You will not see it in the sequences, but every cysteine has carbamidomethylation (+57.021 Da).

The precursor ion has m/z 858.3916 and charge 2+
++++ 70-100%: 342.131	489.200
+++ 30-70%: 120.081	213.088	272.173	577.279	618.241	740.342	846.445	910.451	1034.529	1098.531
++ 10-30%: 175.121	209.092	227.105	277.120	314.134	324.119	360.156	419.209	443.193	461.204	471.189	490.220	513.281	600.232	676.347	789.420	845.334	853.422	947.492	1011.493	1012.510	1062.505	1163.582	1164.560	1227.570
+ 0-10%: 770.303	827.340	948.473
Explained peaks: {"y1 +R": 175.12, "y2 +P": 272.17, "y3 +M[Oxidation]": 419.21, "y5 +SA": 577.28, "y6 +Y": 740.34, "y7 +L": 853.42, "y8 +G": 910.45, "y9 +T": 1011.49, "y10 +S": 1098.53, "y11 +E": 1227.57, "b2 +[Formyl]-TP": 227.11, "b3 +D": 342.13, "b4 +F": 489.20, "b5 +E": 618.24, "y5-CH4SO": 513.28, "y6-CH4SO": 676.35, "y8-CH4SO": 846.45, "y9-CH4SO": 947.49, "y10-CH4SO": 1034.53, "y11-CH4SO": 1163.58, "b2-H2O": 209.09, "b3-H2O": 324.12, "b4-H2O": 471.19, "b5-H2O": 600.23, "b8-H2O": 845.33, "a3": 314.13, "a4": 461.20, "internal-PD": 213.09, "internal-FE": 277.12, "internal-PDF": 360.16, "immonium F": 120.08}
Sequences that fit:
* [Formyl]-TPDFESTGLYSAM[Oxidation]PR (very likely)
Mods: formylation on the N-terminus and oxidation on M13 | Elemental formula: C74H110N18O27S | Theoretical neutral mass: 1714.7509 Da | Cleavages seen: 12 of 14 | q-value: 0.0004 | Species: Homo sapiens

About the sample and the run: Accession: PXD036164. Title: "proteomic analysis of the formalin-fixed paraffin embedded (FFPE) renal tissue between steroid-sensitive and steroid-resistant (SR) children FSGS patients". organism=Homo sapiens. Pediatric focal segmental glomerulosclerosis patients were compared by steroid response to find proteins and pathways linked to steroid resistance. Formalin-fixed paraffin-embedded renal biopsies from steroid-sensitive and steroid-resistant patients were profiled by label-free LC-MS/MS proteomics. Experimental condition: material: kidney biopsy, formalin-fixed paraffin-embedded; clinical group: focal segmental glomerulosclerosis (children). The protease here was trypsin. Spectra were acquired by HCD fragmentation; the instrument was Q Exactive HF.